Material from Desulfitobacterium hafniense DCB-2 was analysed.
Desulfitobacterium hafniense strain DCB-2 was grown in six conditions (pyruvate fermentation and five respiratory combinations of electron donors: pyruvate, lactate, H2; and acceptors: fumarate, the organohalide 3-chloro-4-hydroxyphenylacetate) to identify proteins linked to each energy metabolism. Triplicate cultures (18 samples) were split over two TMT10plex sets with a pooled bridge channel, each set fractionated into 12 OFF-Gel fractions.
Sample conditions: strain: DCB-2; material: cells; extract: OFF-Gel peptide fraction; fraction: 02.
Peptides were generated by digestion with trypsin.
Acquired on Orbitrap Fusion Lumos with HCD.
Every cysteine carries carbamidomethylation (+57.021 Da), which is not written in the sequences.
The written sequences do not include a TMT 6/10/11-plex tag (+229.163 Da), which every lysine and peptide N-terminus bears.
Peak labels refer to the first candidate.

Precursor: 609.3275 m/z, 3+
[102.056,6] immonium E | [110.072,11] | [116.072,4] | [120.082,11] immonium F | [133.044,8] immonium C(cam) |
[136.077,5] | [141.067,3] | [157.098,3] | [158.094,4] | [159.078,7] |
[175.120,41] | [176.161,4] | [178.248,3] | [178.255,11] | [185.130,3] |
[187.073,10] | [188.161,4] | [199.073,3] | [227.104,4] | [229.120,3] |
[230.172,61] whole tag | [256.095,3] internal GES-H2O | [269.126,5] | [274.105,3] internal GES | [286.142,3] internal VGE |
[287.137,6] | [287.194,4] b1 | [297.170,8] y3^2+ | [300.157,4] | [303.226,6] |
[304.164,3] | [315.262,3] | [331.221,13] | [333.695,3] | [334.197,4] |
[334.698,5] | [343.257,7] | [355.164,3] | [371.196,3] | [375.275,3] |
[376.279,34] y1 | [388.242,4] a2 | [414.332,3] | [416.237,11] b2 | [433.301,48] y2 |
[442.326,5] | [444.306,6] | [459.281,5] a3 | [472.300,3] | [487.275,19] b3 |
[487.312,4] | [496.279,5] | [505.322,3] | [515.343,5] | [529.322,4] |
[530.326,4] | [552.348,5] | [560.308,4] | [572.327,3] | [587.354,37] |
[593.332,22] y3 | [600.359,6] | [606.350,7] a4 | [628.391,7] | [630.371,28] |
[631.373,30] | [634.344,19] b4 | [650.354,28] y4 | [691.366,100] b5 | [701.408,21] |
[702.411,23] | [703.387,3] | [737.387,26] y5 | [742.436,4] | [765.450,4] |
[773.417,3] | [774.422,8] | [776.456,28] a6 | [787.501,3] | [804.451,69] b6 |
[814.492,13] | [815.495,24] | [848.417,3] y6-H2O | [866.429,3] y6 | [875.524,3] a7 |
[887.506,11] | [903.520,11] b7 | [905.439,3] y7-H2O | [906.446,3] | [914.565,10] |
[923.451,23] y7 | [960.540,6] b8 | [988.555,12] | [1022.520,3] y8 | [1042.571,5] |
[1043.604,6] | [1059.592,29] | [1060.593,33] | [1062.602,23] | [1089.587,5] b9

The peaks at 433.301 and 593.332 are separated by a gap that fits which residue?
A difference of 160.031 is observed; it matches cysteine (C) with carbamidomethylation, residue mass 160.031.

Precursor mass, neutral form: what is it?
A neutral mass of 1824.961 Da follows from (m/z − 1.00728) × 3.

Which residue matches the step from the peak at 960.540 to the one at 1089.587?
A gap of 129.047 fits glutamate (E), residue mass 129.043.

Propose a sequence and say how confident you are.
GEAFGLVGESGCGK
Estimated confidence: almost certain, 99%

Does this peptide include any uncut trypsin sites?
No missed sites.

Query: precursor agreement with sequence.
That is an error of +8.8 ppm, since the calculated m/z is 609.3221.

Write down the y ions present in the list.
y1, y2, y3, y4, y5, y6, y7 and y8.

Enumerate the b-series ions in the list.
b1, b2, b3, b4, b5, b6, b7, b8 and b9.